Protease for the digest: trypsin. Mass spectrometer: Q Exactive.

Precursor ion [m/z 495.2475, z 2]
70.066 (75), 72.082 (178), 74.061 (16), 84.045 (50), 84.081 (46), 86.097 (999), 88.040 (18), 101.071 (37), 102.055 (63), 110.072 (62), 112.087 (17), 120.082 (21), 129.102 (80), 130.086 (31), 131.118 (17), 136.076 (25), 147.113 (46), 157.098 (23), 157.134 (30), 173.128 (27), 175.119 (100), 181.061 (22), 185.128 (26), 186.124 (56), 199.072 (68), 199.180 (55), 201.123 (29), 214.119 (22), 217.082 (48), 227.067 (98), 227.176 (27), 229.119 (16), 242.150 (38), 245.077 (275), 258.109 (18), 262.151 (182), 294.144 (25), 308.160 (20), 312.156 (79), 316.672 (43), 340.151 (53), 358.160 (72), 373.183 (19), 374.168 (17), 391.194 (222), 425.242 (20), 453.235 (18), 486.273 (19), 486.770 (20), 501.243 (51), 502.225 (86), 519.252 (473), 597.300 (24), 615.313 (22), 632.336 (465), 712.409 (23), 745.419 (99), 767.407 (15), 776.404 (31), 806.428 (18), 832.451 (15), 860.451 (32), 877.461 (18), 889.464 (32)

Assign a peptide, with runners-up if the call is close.
EDILQESR
Probability correct: 0.99

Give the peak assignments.
84.045	imm. E-H2O
86.097	imm. L/I
88.040	imm. D
101.071	imm. Q
102.055	a1
112.087	imm. R-NH3
175.119	y1
199.180	internal-IL-CO
201.123	internal-DI-CO
217.082	a2
227.067	b2-H2O
227.176	internal-IL
229.119	internal-DI
242.150	internal-LQ
245.077	b2
258.109	internal-QE
262.151	y2
308.160	y5-NH3++
316.672	y5++
340.151	b3-H2O
358.160	b3
373.183	y3-H2O
374.168	y3-NH3
391.194	y3
453.235	b4-H2O
501.243	y4-H2O
502.225	y4-NH3
519.252	y4
615.313	y5-NH3
632.336	y5
745.419	y6
860.451	y7

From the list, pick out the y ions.
y1, y2, y3, y4, y5, y6 and y7.

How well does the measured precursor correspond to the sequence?
m/z (calc) = 495.2485; error = -2.1 ppm.

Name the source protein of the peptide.
RNA polymerase-binding transcription factor DksA (dksA, A0A9W6LRS4, Methylocystis echinoides), residues 35 to 42 (shared; other genes: 1).